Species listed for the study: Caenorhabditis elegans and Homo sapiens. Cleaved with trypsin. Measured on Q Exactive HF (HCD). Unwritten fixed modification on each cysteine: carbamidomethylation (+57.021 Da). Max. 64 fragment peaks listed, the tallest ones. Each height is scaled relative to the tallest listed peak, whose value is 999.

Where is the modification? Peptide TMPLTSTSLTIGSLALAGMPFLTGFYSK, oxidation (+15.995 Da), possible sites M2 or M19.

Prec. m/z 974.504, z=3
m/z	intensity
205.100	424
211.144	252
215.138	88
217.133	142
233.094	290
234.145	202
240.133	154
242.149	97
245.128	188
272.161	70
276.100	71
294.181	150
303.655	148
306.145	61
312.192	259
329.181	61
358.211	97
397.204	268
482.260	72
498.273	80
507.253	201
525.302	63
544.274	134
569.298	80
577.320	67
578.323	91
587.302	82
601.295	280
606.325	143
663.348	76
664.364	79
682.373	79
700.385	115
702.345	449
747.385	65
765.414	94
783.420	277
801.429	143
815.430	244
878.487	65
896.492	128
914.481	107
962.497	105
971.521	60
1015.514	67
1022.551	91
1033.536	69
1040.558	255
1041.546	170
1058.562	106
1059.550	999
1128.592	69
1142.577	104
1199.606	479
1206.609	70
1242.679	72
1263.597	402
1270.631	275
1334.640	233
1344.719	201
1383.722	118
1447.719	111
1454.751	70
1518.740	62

The peptide is TMPLTSTSLTIGSLALAGM(ox)PFLTGFYSK, with the modification on M19. Compatible with b2 at 233.094, y11 at 1263.597 and y12 at 1334.640: M19. Not compatible: M2.

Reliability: 99%
Ions assigned:
1059.550 y9
1199.606 y11-CH4SO
702.345 y6
205.100 a2
1263.597 y11
233.094 b2
601.295 y5
397.204 y3
312.192 internal PLT
211.144 internal PL
815.430 y7
1334.640 y12
234.145 y2
245.128 internal PF
1041.546 y9-H2O
294.181 internal PLT-H2O
217.133 internal PF-CO
544.274 b5
1383.722 y13-CH4SO
1447.719 y13
962.497 y8
1142.577 y10-CH4SO
242.149 internal LAG
358.211 internal PFL
215.138 internal LT
587.302 internal PLTSTS
663.348 internal PFLTGF
276.100 internal AGM(ox)
272.161 internal TIG
1128.592 b11-H2O
1033.536 b10
1015.514 b10-H2O
1518.740 y14
329.181 internal GSLA
306.145 internal TGF